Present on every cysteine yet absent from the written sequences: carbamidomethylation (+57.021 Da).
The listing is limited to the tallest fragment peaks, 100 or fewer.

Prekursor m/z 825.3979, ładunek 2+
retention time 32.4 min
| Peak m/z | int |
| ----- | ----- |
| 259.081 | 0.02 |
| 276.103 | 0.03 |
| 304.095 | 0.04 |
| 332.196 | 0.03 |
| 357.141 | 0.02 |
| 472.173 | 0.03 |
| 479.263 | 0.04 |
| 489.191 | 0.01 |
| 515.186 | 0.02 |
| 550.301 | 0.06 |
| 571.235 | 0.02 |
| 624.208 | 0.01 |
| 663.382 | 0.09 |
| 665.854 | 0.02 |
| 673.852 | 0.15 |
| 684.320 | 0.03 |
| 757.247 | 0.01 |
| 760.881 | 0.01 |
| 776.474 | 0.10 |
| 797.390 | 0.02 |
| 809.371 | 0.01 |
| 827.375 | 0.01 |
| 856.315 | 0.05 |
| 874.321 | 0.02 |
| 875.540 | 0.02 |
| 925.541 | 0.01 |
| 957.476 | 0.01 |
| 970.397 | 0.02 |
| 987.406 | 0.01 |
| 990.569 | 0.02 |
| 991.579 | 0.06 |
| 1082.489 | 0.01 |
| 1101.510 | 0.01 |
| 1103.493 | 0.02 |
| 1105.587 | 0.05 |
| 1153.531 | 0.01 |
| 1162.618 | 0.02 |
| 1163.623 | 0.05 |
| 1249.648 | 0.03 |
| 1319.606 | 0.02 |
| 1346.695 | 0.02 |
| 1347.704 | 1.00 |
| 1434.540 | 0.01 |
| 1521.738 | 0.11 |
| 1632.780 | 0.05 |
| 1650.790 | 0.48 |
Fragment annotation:
332.196,y3
479.263,y4
550.301,y5
663.382,y6
776.474,y7
875.540,y8
990.569,y9
1105.587,y10
1162.618,y11
1249.648,y12
1346.695,y13
673.852,y13^2
304.095,b2
874.321,b8
987.406,b9
757.247,b7-H2O
856.315,b8-H2O
1082.489,b10-H2O
1153.531,b11-H2O
276.103,a2
357.141,PSGD internal
571.235,PSGDDV internal
Sequence: E[+14.0157]CPSGDDVLLAFGQK (fairly confident, 90%)
Monoisotopic mass: 1648.7767 Da
Precursor error: +2.8 ppm
Share of listed intensity explained: 29%
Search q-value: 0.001
Order taken from the database: E1-C2, G13-K15

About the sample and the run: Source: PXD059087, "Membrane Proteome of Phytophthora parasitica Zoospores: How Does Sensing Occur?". The sample derives from Phytophthora nicotianae. Recorded for this sample: material: zoospore flagella membrane fraction; time: zoospore stage; medium: V8 liquid medium, then 2% water agar for 7 days, zoospores released in water; extract: membrane-enriched (Mem-PER), SDS-PAGE gel band in-gel tryptic digest. Proteins were subjected to digestion with trypsin. Acquisition was done on timsTOF Pro.